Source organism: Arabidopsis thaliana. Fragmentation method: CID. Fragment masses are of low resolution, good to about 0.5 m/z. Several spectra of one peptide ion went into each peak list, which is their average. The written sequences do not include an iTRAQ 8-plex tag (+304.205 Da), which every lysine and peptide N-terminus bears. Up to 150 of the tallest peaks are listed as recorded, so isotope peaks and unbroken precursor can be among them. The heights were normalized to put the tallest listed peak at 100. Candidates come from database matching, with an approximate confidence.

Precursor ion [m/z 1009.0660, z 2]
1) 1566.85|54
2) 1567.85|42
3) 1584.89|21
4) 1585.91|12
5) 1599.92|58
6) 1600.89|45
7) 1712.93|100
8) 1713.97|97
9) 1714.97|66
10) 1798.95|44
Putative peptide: LMGGEVSELQFAK (60%)
Marked peaks:
ion	m/z
y12	1599.92
b12	1566.85
b12 M+1	1567.85
y12 M+1	1600.89